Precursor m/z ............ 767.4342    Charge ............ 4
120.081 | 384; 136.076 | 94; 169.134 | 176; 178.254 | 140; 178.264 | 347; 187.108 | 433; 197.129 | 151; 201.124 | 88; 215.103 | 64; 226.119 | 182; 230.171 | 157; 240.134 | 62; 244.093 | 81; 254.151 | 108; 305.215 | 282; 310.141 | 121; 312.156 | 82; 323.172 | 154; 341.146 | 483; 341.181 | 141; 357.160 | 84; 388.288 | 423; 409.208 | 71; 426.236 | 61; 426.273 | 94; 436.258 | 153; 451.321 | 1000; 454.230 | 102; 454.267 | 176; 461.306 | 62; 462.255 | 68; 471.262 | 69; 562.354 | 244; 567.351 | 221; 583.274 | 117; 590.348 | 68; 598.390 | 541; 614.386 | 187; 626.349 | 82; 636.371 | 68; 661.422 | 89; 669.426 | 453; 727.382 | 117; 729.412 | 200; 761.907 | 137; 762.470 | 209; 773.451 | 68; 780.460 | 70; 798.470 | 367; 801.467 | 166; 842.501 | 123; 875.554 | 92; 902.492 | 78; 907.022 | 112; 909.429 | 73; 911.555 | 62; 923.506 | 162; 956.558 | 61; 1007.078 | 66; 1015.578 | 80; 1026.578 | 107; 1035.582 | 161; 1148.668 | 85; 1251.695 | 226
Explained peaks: 451.321 = y1, 598.390 = y2, 669.426 = y3, 798.470 = y4, 911.555 = y5, 1026.578 = y6, 1251.695 = y8, 626.349 = y8++, 842.501 = y9++, 907.022 = y10++, 956.558 = y11++, 1007.078 = y12++, 215.103 = b2, 312.156 = b3, 780.460 = y4-H2O, 187.108 = a2, 254.151 = internal PVG, 341.146 = internal PQD, 341.181 = internal PVGS, 454.230 = internal PQDI, 454.267 = internal PVGSI, 567.351 = internal PVGSII, 583.274 = internal PQDIE, 661.422 = internal VEK(+304.21), 762.470 = internal TVEK(+304.21), 773.451 = internal K(+304.21)PQD, 120.081 = immonium F, 305.215 = tag ion
Peptide matches:
#1 DVPVGSIIC(+57.02)ITVEK(+304.21)PQDIEAFK(+304.21) (99%)
Modified residues: carbamidomethylation on C9, a TMTpro tag on K14 and a TMTpro tag on K22
Elemental formula: C126[13C]14H230N28[15N]4O41S
Backbone bonds with an ion: 13 of 21
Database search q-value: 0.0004
Source protein: Dihydrolipoyllysine-residue acetyltransferase component of pyruvate dehydrogenase complex, mitochondrial (Dlat, Q8BMF4)
Position in protein: 155-176
Order not fixed by the main ion series: D1-V2, V4-I10, P15-Q16

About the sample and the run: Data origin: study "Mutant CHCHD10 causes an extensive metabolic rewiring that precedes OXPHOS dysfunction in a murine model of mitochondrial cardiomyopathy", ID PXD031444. Sampled organism(s): Mus musculus. Cleaved with trypsin. Tandem mass spectra were obtained on Orbitrap Fusion Lumos by means of HCD fragmentation.